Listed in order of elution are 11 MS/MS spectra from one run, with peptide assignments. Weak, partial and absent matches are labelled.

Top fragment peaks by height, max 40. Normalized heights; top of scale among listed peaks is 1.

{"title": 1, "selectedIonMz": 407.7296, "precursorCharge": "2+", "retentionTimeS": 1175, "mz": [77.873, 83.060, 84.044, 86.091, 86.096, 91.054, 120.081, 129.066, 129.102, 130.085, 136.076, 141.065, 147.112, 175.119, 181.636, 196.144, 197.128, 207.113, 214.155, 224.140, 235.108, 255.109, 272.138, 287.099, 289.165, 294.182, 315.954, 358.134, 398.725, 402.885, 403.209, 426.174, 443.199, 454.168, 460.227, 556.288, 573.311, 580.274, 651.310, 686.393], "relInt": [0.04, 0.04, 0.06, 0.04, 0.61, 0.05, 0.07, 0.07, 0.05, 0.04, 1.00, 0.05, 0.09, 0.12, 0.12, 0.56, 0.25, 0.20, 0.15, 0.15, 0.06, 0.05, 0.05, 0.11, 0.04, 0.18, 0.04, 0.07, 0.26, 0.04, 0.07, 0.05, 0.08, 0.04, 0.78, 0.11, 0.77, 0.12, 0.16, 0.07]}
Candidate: QLLGNNR
Match confidence: almost certain
PTMs: none
Elemental formula: C33H59N13O11
Protein match: ATP synthase subunit beta, chloroplastic (atpB, P19366)
Precursor neutral mass: 813.445 Da
Residues the ladder does not order: none
Interpreted peaks: 175.119: y1, 289.165: y2, 403.209: y3, 460.227: y4, 573.311: y5, 686.393: y6, 272.138: y2-NH3, 443.199: y4-NH3, 556.288: y5-NH3, 224.140: b2-H2O, 214.155: a2, 398.725: prec-H2O²⁺, 84.044: imm Q-NH3, 86.096: imm L/I

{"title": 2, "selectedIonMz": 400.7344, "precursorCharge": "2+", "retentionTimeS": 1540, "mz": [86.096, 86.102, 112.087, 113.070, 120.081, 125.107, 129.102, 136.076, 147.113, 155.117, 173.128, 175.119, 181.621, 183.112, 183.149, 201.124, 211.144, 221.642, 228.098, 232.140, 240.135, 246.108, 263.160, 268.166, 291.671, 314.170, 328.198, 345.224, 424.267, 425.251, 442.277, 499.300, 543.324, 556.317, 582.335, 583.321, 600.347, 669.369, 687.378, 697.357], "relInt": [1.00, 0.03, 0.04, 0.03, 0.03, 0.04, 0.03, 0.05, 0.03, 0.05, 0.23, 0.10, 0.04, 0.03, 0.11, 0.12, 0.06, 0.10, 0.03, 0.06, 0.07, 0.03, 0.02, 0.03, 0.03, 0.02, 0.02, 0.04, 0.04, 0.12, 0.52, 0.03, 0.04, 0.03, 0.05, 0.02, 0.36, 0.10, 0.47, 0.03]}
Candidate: LSGTPIGR
Match confidence: almost certain
PTMs: none
Elemental formula: C34H61N11O11
Protein match: Peptidyl-prolyl cis-trans isomerase CYP18-4 (CYP18-4, Q42406)
Precursor neutral mass: 799.454 Da
Residues the ladder does not order: none
Interpreted peaks: 175.119: y1, 232.140: y2, 345.224: y3, 442.277: y4, 221.642: y4²⁺, 543.324: y5, 600.347: y6, 687.378: y7, 201.124: b2, 328.198: y3-NH3, 424.267: y4-H2O, 425.251: y4-NH3, 263.160: y5-H2O²⁺, 582.335: y6-H2O, 583.321: y6-NH3, 291.671: y6-H2O²⁺, 669.369: y7-H2O, 183.112: b2-H2O, 240.135: b3-H2O, 173.128: a2, 183.149: int(PI-CO), 211.144: int(PI), 228.098: int(SGT-H2O), 246.108: int(SGT), 268.166: int(PIG), 86.096: imm L/I, 112.087: imm R-NH3

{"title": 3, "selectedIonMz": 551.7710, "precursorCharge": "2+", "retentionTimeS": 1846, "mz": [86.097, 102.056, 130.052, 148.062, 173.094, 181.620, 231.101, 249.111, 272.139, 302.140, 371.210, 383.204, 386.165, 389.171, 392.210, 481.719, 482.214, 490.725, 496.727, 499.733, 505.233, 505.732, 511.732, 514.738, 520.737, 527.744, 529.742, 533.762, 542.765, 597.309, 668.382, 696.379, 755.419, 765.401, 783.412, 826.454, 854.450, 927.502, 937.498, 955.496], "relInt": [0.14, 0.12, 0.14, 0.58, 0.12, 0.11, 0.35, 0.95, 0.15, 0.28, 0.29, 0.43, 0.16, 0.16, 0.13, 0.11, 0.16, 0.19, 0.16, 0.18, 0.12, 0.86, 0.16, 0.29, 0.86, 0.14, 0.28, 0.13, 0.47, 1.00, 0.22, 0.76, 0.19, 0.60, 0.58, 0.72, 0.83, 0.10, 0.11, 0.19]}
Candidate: RDVPEVSATE
Match confidence: almost certain
PTMs: none
Elemental formula: C45H75N13O19
Protein match: DEAD-box ATP-dependent RNA helicase 35 (RH35, Q9LU46)
Precursor neutral mass: 1101.527 Da
Residues the ladder does not order: R1-D2, P4-E5
Interpreted peaks: 148.062: y1, 249.111: y2, 272.139: b2, 371.210: b3, 597.309: b5, 696.379: b6, 783.412: b7, 392.210: b7²⁺, 854.450: b8, 955.496: b9, 130.052: y1-H2O, 231.101: y2-H2O, 302.140: y3-H2O, 389.171: y4-H2O, 765.401: b7-H2O, 383.204: b7-H2O²⁺, 668.382: a6, 755.419: a7, 826.454: a8, 927.502: a9, 173.094: int(AT), 102.056: imm E

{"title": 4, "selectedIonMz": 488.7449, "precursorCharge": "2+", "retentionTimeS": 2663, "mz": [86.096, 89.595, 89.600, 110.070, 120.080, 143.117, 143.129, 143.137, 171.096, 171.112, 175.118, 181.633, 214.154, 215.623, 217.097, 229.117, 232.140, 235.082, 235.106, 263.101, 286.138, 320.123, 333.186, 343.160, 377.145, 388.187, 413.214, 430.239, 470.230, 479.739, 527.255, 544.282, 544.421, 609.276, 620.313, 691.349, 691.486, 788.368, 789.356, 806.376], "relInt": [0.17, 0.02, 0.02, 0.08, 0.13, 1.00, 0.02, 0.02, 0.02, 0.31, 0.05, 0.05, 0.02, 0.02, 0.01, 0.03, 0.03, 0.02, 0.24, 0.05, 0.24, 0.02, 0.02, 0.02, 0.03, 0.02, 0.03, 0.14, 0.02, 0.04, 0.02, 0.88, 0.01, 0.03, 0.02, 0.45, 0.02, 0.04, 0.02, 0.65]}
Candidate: GIDFGGPTGR
Match confidence: almost certain
PTMs: none
Elemental formula: C42H65N13O14
Precursor neutral mass: 975.475 Da
Residues the ladder does not order: G1-I2
Interpreted peaks: 175.118: y1, 232.140: y2, 333.186: y3, 430.239: y4, 544.282: y6, 691.349: y7, 806.376: y8, 171.112: b2, 286.138: b3, 413.214: y4-NH3, 470.230: y5-NH3, 527.255: y6-NH3, 788.368: y8-H2O, 789.356: y8-NH3, 143.117: a2, 479.739: prec-H2O²⁺, 229.117: int(ID), 235.106: int(DF-CO), 263.101: int(DF), 320.123: int(DFG), 377.145: int(DFGG), 86.096: imm L/I, 120.080: imm F

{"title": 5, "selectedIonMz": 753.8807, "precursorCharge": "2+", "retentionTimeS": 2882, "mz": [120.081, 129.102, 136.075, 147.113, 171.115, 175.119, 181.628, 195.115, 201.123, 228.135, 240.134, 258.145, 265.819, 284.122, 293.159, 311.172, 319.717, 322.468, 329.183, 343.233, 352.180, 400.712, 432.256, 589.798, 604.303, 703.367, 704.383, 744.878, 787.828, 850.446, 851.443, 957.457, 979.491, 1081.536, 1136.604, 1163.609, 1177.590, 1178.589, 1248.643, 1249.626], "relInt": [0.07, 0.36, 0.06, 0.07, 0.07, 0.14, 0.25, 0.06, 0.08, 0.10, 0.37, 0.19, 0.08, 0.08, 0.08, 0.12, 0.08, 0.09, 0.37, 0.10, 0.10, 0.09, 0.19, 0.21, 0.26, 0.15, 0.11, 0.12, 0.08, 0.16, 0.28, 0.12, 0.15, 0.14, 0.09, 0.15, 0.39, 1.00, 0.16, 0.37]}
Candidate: EKAPTEFVGDVSAR as its M+1 isotope
Match confidence: almost certain
PTMs: none
Elemental formula: C65H104N18O23
Protein match: ABC transporter G family member 11 (ABCG11, Q8RXN0)
Precursor neutral mass: 1505.747 Da (M+1 peak)
Residues the ladder does not order: E1-K2, P4-T5, G9-D10, V11-A13
Interpreted peaks: 175.119: y1, 432.256: y4, 604.303: y6, 703.367: y7, 850.446: y8, 979.491: y9, 1177.590: y11, 1248.643: y12, 258.145: b2, 329.183: b3, 240.134: b2-H2O, 311.172: b3-H2O, 744.878: prec-NH3²⁺, 120.081: imm F, 851.443: y8 M+1, 1178.589: y11 M+1

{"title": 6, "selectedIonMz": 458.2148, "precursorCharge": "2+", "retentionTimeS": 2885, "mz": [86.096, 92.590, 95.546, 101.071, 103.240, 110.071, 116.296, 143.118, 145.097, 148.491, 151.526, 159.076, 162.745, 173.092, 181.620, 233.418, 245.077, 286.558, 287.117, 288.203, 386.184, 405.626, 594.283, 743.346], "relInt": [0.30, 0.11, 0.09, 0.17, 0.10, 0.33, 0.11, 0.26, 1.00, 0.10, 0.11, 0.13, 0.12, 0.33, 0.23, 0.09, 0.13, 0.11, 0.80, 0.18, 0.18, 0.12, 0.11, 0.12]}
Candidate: TADELVHM
Match confidence: about even
Precursor neutral mass: 914.415 Da
Interpreted peaks: 287.117: y2, 386.184: y3, 743.346: y6, 173.092: b2, 145.097: a2, 245.077: int(DE), 86.096: imm L/I, 110.071: imm H

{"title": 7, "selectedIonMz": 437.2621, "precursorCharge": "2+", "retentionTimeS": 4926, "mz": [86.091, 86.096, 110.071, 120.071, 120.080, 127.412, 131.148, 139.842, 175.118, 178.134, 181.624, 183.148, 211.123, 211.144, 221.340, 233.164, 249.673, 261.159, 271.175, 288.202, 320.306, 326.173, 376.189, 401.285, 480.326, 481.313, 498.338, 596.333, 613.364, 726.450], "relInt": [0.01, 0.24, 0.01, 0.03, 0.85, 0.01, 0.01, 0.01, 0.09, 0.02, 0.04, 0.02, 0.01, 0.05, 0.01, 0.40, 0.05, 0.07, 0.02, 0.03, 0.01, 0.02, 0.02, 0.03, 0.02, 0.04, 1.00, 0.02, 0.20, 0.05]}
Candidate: FLDPLLR
Match confidence: almost certain
PTMs: none
Elemental formula: C42H68N10O10
Precursor neutral mass: 872.510 Da
Residues the ladder does not order: none
Interpreted peaks: 175.118: y1, 288.202: y2, 401.285: y3, 498.338: y4, 249.673: y4²⁺, 613.364: y5, 726.450: y6, 261.159: b2, 376.189: b3, 271.175: y2-NH3, 480.326: y4-H2O, 481.313: y4-NH3, 596.333: y5-NH3, 233.164: a2, 183.148: int(PL-CO), 211.144: int(PL), 326.173: int(LDP), 86.096: imm L/I, 120.080: imm F

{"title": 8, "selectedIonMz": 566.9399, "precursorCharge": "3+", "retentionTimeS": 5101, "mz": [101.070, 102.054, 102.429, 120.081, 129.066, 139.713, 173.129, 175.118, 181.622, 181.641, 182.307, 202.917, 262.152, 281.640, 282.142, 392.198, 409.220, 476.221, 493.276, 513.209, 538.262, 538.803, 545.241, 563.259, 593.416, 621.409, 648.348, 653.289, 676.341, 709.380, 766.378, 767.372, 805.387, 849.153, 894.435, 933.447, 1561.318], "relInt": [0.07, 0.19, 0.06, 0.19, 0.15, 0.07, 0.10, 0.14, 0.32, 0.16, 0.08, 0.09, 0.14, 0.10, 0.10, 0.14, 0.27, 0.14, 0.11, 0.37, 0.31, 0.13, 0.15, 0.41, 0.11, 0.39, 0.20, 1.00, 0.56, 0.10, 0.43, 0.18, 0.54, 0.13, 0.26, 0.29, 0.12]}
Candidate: GRFDSLEQLDEFSR
Match confidence: almost certain
PTMs: none
Elemental formula: C73H111N21O26
Protein match: Cytochrome b559 subunit alpha (psbE, P56779)
Precursor neutral mass: 1697.798 Da
Residues the ladder does not order: G1-D4
Interpreted peaks: 175.118: y1, 262.152: y2, 409.220: y3, 538.262: y4, 653.289: y5, 766.378: y6, 894.435: y7, 476.221: b4, 563.259: b5, 676.341: b6, 805.387: b7, 933.447: b8, 392.198: y3-NH3, 545.241: b5-H2O, 648.348: a6, 101.070: imm Q, 102.054: imm E, 120.081: imm F

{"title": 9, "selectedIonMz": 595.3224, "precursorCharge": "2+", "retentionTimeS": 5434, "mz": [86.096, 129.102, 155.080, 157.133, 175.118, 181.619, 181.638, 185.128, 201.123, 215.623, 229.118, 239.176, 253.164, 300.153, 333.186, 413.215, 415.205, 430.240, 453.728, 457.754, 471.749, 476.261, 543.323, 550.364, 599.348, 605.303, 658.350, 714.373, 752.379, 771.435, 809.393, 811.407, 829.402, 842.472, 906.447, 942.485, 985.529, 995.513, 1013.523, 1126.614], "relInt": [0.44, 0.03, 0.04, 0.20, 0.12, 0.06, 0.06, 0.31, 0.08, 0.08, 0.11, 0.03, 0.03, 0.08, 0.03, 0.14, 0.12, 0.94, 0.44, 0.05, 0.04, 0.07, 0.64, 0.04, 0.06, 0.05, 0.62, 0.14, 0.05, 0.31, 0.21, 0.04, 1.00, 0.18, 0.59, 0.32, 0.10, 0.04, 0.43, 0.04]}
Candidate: ALVPGFEMGIR
Match confidence: almost certain
PTMs: none
Elemental formula: C54H88N14O14S
Precursor neutral mass: 1188.630 Da
Residues the ladder does not order: A1-L2, M8-I10
Interpreted peaks: 175.118: y1, 476.261: y4, 605.303: y5, 752.379: y6, 809.393: y7, 906.447: y8, 453.728: y8²⁺, 185.128: b2, 714.373: b7, 157.133: a2, 86.096: imm L/I

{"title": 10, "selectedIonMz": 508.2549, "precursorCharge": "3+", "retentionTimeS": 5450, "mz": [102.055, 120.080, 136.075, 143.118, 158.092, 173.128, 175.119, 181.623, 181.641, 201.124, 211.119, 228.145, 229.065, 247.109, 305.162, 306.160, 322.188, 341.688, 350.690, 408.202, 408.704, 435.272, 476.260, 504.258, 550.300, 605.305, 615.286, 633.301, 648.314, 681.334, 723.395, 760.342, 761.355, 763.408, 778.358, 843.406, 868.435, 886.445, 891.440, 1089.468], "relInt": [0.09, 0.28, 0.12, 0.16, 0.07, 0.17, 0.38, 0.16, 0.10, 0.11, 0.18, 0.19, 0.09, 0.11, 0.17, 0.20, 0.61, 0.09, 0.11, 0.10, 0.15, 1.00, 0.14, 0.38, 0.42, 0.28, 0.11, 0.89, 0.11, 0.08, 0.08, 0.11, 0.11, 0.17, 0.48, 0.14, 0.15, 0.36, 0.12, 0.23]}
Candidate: no confident match
Precursor neutral mass: 1521.743 Da

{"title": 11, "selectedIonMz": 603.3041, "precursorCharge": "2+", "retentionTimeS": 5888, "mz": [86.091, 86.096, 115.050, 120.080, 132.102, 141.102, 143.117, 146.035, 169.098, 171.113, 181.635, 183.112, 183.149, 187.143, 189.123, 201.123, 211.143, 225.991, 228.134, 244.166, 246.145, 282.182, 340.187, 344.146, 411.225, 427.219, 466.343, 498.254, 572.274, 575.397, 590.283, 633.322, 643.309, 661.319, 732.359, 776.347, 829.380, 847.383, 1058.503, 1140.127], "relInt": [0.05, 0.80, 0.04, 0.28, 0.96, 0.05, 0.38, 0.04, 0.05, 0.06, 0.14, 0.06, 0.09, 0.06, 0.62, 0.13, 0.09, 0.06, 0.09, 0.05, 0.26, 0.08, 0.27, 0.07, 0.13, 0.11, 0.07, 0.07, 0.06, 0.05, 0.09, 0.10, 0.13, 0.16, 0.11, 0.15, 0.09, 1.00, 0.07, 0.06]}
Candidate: APLESYADIGGL
Match confidence: almost certain
PTMs: none
Elemental formula: C54H84N12O19
Precursor neutral mass: 1204.594 Da
Residues the ladder does not order: A1-P2
Interpreted peaks: 132.102: y1, 189.123: y2, 246.145: y3, 169.098: b2, 282.182: b3, 411.225: b4, 498.254: b5, 661.319: b6, 732.359: b7, 847.383: b8, 171.113: y2-H2O, 228.134: y3-H2O, 643.309: b6-H2O, 829.380: b8-H2O, 141.102: a2, 633.322: a6, 115.050: int(GG), 183.149: int(PL-CO), 211.143: int(PL), 340.187: int(PLE), 427.219: int(PLES), 590.283: int(PLESY), 86.096: imm L/I

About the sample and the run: Source species: Arabidopsis thaliana. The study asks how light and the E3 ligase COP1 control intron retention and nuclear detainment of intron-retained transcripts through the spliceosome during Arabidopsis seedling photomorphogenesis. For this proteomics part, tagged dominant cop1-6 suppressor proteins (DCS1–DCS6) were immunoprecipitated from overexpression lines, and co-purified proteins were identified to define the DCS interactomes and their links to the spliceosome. Recorded for this sample: genotype: DCS2 overexpression (YFP tag); treatment: immunoprecipitation bait DCS2 (YFP tag). Digest: trypsin. The mass spectrometer used was Orbitrap Fusion, with HCD as the fragmentation method.